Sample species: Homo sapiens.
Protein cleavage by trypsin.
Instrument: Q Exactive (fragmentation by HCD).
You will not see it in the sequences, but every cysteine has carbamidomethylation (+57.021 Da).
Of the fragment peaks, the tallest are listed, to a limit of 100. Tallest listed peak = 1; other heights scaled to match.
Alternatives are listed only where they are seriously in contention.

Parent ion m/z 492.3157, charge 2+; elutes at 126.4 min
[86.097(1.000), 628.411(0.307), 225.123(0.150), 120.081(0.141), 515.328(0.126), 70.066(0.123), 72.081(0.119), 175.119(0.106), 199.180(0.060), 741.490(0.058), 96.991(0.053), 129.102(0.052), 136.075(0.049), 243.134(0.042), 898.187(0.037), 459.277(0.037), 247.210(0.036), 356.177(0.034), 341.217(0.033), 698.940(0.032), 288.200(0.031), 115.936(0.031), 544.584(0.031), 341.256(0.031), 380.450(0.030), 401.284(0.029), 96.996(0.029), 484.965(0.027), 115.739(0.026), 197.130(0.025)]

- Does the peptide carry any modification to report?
  Yes. To report: acetylation on the N-terminus.

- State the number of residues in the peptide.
  The peptide has 8 residues.

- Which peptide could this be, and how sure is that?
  {"(ac)-SLILNILR": "99%"}

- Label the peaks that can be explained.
  86.097 [imm L/I] | 175.119 [y1] | 225.123 [b2-H2O] | 243.134 [b2] | 288.200 [y2] | 341.217 [internal-ILN] | 401.284 [y3] | 515.328 [y4] | 628.411 [y5] | 741.490 [y6]

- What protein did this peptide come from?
  Mitochondrial fission regulator 2 (MTFR2, Q6P444), residues 2 to 9.

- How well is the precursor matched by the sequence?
  -0.7 ppm, based on a calculated m/z of 492.3160.